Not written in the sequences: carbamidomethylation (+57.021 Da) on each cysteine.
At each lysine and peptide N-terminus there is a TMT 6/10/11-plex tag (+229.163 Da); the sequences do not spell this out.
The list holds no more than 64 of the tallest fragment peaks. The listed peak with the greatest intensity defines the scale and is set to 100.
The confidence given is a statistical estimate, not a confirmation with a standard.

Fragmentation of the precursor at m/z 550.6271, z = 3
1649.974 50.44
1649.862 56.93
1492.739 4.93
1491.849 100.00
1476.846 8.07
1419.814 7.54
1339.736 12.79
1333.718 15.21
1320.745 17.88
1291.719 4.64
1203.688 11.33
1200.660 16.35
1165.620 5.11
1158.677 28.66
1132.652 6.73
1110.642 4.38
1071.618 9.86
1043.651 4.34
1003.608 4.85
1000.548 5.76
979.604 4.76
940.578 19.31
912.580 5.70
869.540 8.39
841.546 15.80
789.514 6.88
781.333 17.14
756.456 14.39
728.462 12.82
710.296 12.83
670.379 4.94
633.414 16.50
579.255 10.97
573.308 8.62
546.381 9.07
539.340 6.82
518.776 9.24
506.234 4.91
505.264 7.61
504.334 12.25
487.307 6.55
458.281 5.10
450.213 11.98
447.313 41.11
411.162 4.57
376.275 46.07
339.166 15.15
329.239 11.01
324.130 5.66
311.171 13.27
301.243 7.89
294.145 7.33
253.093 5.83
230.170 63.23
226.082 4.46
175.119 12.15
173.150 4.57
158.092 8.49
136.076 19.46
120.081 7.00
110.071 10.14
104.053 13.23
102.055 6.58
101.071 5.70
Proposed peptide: RPVSSIAMEMSGR
Match confidence: confident
Mods: only the fixed ones; Calculated monoisotopic mass: 1648.8592 Da; Bond coverage: 6 of 12; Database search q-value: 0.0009; From protein: Mucin-21 (MUC21, Q5SSG8); Position in protein: 550-562; Precursor neutral mass: 1648.859 Da
Identified fragments: imm. E 102.06, imm. M 104.05, y1-NH3 158.09, y1 175.12, cleaved tag 230.17, y4 450.21, y5 579.26, y6 710.30, a5 728.46, b5 756.46, y7 781.33, a6 841.55, b6 869.54, a7 912.58, b7 940.58, b8 1071.62, b9 1200.66, precursor 1649.86

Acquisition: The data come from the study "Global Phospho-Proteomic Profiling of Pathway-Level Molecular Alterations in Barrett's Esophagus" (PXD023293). The sample was sourced from Homo sapiens. Recorded for this sample: material: esophageal biopsy; multiplexed: Barrett's esophagus, paired adjacent normal and non-Barrett's control biopsies. Protein cleavage by trypsin. The experiment used Q Exactive HF-X as its mass spectrometer. Peaks come from MaxQuant's processed lists, in which most multiply charged fragments are given as 1+.